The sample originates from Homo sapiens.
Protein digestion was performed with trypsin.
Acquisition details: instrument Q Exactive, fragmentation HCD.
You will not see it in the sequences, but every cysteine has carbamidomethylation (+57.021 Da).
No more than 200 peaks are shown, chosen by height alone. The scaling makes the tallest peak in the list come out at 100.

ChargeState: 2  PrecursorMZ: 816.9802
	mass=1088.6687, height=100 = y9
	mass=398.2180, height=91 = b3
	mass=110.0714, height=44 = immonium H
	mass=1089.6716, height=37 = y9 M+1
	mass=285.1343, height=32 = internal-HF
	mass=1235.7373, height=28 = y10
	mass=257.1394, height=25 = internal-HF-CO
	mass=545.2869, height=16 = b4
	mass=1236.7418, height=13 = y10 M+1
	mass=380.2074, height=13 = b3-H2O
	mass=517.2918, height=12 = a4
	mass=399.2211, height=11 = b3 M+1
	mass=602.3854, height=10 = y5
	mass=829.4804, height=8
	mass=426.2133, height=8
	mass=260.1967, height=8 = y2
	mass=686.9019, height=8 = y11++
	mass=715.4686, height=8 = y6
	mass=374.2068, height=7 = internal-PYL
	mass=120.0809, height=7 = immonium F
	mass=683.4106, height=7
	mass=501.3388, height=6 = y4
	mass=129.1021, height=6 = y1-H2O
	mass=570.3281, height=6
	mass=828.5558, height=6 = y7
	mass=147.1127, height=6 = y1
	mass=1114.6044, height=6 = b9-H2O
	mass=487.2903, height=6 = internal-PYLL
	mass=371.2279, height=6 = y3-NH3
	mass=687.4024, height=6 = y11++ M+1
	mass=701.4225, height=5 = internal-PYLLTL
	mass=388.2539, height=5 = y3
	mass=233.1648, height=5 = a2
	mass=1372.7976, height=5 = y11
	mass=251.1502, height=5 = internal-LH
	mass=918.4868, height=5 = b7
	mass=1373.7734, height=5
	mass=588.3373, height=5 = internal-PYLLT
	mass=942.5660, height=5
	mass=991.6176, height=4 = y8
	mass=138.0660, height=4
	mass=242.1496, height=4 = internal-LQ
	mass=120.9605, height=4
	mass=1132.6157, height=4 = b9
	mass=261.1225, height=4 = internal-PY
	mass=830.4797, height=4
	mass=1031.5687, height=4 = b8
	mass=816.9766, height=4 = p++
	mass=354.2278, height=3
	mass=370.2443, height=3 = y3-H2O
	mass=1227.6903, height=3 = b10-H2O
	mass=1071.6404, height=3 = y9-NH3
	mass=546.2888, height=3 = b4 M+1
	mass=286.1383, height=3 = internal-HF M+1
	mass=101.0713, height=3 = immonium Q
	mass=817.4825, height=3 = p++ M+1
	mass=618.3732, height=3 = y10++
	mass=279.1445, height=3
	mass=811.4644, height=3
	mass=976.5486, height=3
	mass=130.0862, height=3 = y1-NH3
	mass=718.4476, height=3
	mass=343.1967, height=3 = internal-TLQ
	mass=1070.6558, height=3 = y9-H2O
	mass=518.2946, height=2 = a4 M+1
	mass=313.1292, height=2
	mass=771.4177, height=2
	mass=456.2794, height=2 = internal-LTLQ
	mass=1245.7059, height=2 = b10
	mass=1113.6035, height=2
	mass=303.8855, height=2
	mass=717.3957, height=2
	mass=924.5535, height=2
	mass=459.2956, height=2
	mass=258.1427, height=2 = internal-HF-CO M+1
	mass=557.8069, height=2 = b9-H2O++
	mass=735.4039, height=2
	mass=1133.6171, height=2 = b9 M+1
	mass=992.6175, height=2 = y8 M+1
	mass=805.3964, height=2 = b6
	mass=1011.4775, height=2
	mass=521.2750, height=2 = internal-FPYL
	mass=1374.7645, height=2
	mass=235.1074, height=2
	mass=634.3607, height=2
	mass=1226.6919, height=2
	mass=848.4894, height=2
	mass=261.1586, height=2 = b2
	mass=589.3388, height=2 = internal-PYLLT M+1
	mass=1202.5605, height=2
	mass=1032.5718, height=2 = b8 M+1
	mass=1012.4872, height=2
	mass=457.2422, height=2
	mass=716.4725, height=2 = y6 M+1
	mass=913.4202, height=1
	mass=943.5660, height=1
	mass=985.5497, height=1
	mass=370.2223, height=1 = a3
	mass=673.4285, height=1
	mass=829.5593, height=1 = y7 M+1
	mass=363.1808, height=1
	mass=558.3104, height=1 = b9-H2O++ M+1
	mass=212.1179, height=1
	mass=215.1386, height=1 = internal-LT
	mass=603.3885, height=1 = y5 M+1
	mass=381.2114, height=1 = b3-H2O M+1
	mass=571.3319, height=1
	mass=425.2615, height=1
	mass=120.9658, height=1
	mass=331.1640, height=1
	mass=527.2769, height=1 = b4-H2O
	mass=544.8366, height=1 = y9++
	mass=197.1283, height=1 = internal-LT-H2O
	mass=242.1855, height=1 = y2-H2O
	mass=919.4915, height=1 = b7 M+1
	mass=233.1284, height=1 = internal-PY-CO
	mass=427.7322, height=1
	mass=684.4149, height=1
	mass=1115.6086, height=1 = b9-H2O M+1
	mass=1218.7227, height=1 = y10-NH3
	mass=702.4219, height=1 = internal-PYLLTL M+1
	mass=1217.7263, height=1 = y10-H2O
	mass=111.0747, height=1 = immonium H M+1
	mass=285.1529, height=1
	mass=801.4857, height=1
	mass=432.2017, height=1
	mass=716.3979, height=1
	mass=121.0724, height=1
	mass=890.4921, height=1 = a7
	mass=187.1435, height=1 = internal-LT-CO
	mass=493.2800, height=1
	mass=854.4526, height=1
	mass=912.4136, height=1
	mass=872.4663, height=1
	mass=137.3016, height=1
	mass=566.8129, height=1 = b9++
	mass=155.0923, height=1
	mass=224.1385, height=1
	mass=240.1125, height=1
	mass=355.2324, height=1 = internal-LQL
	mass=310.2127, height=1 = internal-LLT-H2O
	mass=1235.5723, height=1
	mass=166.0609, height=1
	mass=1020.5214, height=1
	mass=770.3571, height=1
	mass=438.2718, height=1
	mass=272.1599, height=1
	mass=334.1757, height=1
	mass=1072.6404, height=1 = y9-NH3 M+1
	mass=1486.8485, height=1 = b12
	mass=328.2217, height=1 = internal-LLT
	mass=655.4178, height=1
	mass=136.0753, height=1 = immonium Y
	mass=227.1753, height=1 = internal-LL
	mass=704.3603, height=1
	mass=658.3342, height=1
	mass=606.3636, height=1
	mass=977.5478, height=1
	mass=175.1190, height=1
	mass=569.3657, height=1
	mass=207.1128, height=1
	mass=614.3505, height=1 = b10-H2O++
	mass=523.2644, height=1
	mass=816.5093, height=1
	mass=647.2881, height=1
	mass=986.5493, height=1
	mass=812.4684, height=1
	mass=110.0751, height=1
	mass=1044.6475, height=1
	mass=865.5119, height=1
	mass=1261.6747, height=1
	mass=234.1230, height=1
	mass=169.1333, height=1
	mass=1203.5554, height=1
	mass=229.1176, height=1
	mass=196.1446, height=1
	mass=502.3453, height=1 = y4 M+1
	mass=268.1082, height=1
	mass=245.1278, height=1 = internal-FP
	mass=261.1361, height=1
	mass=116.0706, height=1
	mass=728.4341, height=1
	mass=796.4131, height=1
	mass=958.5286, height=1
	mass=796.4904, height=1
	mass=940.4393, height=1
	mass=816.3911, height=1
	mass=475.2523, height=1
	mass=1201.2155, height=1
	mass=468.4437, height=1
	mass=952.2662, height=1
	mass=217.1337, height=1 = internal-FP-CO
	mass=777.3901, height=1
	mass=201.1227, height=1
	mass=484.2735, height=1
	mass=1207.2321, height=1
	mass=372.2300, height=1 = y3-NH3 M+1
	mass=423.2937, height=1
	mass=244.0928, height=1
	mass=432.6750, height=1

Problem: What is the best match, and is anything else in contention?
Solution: FLHFPYLLTLQLK [confident]

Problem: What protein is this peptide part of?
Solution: Ubiquitin carboxyl-terminal hydrolase 47 (USP47, Q96K76), residues 379 to 391.

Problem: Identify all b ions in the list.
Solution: b2, b3, b4, b6, b7, b8, b9, b10 and b12.

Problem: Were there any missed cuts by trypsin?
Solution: It has none.